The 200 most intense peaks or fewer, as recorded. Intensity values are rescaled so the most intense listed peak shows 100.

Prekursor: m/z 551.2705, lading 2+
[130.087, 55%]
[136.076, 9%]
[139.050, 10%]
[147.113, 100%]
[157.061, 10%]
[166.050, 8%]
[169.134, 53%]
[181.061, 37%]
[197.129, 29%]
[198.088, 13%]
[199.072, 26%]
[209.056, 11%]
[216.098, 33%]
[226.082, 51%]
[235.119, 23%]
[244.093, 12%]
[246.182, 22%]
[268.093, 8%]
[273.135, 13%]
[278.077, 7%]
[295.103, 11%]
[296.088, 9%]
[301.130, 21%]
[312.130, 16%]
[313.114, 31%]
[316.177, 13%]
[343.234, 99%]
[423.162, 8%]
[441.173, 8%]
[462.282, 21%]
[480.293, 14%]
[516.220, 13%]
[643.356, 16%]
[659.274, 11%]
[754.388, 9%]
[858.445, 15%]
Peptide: ENSQYHPVK
Confidence: 99%
Modified residues: none | Chemical formula: C48H72N14O16 | Calculated mass: 1100.5251 Da | Error: +1.2 ppm | Explained intensity: 77% | Bond coverage: 6 of 8 | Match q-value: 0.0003 | Protein match: Complement C5 (C5, A0A9L0RMF3) | Residues: 1120-1128 | Species: Equus caballus | Observed mass: 1100.526 Da | Residues whose order the peaks leave open: E1-N2, S3-Q4
Marked peaks: 147.113 -> y1 | 343.234 -> y3 | 130.087 -> y1-NH3 | 169.134 -> internal-PV-CO | 226.082 -> b2-H2O | 216.098 -> a2 | 313.114 -> b3-H2O | 197.129 -> internal-PV | 235.119 -> internal-HP | 246.182 -> y2 | 462.282 -> y4-H2O | 301.130 -> internal-YH | 643.356 -> y5 | 858.445 -> y7 | 480.293 -> y4 | 273.135 -> internal-YH-CO | 516.220 -> internal-SQYH | 244.093 -> b2 | 754.388 -> y6-NH3 | 136.076 -> immonium Y | 441.173 -> b4-H2O

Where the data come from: Species: Equus caballus. Conditions of this sample: material: synovial fluid; health: healthy; collection: post mortem, abattoir; extract: ProteoMiner low-abundance protein enrichment, on-bead tryptic digest. Digestion protease: trypsin. Instrument: Q Exactive.